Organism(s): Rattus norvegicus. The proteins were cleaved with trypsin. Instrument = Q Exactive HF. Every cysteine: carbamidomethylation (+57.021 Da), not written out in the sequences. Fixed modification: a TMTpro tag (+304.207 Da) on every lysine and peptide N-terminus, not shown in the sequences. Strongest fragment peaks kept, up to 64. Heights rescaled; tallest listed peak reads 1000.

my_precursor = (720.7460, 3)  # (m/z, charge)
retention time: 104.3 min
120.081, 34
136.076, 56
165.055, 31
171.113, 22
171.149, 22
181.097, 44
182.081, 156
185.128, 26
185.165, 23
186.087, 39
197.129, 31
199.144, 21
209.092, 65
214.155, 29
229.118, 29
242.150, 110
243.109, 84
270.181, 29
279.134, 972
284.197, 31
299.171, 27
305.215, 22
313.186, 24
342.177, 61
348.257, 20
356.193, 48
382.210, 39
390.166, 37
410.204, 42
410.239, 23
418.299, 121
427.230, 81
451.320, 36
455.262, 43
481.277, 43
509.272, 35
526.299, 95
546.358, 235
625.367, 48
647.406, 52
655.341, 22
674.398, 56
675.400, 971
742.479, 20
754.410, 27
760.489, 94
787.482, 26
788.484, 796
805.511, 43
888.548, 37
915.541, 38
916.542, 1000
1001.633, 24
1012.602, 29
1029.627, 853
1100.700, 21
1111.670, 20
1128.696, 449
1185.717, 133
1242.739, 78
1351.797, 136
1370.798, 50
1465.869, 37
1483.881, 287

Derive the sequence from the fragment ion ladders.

A neutral mass of 2159.216 Da follows from the precursor at m/z 720.7460 with charge 3+.

b-ion series, N-terminus onward, starting at 1.007 (a proton):
b1 418.299: +417.292 = L/I with the terminal +304.21
b2 546.358: +128.059 = Q
b3 675.400: +129.042 = E
b4 788.484: +113.084 = L/I
b5 916.542: +128.058 = Q
b6 1029.627: +113.085 = L/I
b7 1128.696: +99.069 = V
b8 1185.717: +57.021 = G
b9 1242.739: +57.022 = G
b10 1370.798: +128.059 = Q
b11 1483.881: +113.083 = L/I
From the last b ion up to MH+ less water: 658.33 = a gap that this step does not resolve

Sequence with mass gaps: LQELQLVGGQL[658.33]. Each L may be isoleucine.

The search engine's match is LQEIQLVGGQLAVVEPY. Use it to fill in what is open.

658.33 Da is AVVEPY, whose residues add up to 658.333.
Calculated mass 2159.216 Da; observed 2159.216 Da.

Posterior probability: 99%
Fragment annotation:
136.076 → imm. Y
171.113 → internal AV
171.149 → internal VV-CO
182.081 → y1
185.128 → internal LA
186.087 → internal GQ
199.144 → internal VV
214.155 → internal IQ-CO
229.118 → internal VE
242.150 → internal IQ
243.109 → internal GGQ
270.181 → internal LVG
279.134 → y2
284.197 → internal LAV
299.171 → internal GQL
305.215 → cleaved tag
313.186 → internal QLA
342.177 → internal VGGQ
356.193 → internal GGQL
390.166 → y3-H2O
418.299 → b1
546.358 → b2
647.406 → a3
675.400 → b3
760.489 → a4
788.484 → b4
888.548 → a5
916.542 → b5
1001.633 → a6
1012.602 → b6-NH3
1029.627 → b6
1100.700 → a7
1111.670 → b7-NH3
1128.696 → b7
1185.717 → b8
1242.739 → b9
1370.798 → b10
1465.869 → b11-H2O
1483.881 → b11